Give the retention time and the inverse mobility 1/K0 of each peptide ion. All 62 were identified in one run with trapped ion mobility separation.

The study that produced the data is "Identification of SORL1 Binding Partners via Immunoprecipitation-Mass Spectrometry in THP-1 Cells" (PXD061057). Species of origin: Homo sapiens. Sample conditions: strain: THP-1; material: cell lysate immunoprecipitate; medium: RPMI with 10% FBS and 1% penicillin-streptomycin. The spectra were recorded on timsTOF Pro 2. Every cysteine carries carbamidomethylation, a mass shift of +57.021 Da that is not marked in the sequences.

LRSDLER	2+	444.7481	11.7	0.798
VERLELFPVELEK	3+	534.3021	54.3	0.827
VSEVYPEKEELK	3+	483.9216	25.2	0.761
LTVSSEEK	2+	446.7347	19.1	0.780
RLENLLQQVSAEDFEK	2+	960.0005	52.8	1.132
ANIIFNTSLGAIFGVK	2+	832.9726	67.0	1.077
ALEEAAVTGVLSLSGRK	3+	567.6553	49.4	0.890
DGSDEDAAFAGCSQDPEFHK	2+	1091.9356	34.3	1.161
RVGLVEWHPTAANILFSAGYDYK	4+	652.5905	59.2	0.940
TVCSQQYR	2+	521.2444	11.6	0.820
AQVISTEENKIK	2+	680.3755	20.7	0.982
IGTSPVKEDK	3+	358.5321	12.6	0.743
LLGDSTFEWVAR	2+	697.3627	56.6	0.971
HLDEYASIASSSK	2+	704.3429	25.9	0.986
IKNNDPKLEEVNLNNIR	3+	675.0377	34.6	0.878
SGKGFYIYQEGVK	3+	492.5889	32.1	0.774
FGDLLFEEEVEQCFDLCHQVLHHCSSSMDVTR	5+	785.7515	64.0	0.971
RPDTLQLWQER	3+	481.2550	36.5	0.727
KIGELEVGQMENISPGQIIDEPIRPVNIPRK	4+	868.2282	56.4	0.984
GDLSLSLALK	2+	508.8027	49.3	0.827
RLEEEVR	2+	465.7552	11.9	0.813
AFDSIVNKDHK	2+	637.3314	18.4	0.932
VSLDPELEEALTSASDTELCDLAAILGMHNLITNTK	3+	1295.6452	70.9	1.390
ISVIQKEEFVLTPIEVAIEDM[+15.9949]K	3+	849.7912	65.3	1.082
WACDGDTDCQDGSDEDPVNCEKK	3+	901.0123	27.6	0.926
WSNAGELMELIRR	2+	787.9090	54.0	1.058
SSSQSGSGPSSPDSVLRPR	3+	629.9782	24.8	0.816
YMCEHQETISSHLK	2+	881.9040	22.1	1.063
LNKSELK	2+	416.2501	2.9	0.768
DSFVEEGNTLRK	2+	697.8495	27.2	0.969
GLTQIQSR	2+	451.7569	18.1	0.793
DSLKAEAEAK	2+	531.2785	12.8	0.863
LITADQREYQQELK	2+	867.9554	30.5	1.067
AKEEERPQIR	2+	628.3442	10.2	0.891
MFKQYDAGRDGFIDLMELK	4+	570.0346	56.6	0.892
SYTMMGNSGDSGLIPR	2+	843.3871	45.4	1.030
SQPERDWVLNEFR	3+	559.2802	45.8	0.795
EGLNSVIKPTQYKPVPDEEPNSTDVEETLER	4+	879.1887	49.1	0.869
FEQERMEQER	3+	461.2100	16.0	0.742
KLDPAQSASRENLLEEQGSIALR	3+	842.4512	42.2	0.954
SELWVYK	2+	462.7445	37.8	0.776
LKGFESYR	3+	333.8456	21.1	0.701
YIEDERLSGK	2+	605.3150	20.0	0.887
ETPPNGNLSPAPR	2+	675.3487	23.5	0.919
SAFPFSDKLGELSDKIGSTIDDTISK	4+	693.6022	65.5	0.806
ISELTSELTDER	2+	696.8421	38.3	0.953
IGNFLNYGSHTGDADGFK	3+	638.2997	43.2	0.813
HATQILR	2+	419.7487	9.7	0.788
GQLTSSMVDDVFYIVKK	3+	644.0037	60.7	0.880
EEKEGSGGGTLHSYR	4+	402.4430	11.8	0.774
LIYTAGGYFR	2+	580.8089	43.1	0.906
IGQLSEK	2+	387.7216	13.9	0.736
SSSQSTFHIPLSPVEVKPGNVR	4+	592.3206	45.8	0.882
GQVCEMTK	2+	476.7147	12.4	0.784
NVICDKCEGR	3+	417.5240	12.7	0.719
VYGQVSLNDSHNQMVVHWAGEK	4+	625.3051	41.5	0.892
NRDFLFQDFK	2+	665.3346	45.0	0.953
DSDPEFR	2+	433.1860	18.1	0.766
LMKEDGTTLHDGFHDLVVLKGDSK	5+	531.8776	41.9	0.863
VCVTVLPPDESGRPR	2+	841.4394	32.8	1.014
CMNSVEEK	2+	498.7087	11.3	0.846
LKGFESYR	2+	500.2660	21.2	0.849